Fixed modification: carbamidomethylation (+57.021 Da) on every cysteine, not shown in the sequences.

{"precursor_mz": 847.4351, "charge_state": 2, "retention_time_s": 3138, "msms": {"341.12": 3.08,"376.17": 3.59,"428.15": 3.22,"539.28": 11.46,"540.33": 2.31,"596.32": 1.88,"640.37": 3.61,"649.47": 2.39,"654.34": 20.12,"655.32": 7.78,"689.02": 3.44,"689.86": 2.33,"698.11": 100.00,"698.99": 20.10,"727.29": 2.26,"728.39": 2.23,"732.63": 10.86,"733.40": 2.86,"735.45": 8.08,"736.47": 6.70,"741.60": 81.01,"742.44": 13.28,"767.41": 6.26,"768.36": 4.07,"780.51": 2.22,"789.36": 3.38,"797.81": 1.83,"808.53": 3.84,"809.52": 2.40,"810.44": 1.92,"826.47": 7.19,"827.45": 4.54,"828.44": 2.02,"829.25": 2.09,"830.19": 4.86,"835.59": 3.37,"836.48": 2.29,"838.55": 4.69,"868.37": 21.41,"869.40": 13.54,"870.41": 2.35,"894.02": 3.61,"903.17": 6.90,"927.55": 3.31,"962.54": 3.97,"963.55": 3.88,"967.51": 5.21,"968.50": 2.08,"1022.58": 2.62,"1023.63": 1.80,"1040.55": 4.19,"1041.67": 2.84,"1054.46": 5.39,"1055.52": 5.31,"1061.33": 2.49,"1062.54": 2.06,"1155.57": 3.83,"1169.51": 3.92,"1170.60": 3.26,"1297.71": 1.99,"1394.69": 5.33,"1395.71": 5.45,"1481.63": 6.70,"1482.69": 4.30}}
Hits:
1. VISPQDSVTLDYNSR: 99%
PTMs: none
Precursor mass error: +14.0 ppm
Share of listed intensity explained: 74%
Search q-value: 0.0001
Observed mass: 1692.856 Da
Order taken from the database: V1-I2, N13-R15
Ions assigned: 376.17 (y3); 539.28 (y4); 654.34 (y5); 767.41 (y6); 868.37 (y7); 967.51 (y8); 1054.46 (y9); 1169.51 (y10); 1297.71 (y11); 649.47 (y11 2+); 1394.69 (y12); 698.11 (y12 2+); 1481.63 (y13); 741.60 (y13 2+); 640.37 (b6); 727.29 (b7); 826.47 (b8); 927.55 (b9); 1040.55 (b10); 1155.57 (b11); 732.63 (y13-H2O 2+); 808.53 (b8-H2O); 1022.58 (b10-H2O); 838.55 (parent-H2O 2+); 540.33 (y4 iso1); 655.32 (y5 iso1); 827.45 (b8 iso1); 869.40 (y7 iso1); 968.50 (y8 iso1); 1041.67 (b10 iso1); 1170.60 (y10 iso1); 1395.71 (y12 iso1); 1482.69 (y13 iso1)

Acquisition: The sample: organism: Azotobacter chroococcum; strain: NCIMB 8003; material: cells. Peptides were generated by digestion with trypsin. Measured on Orbitrap Fusion (CID). MS2 resolution: low (0.5 m/z tolerance).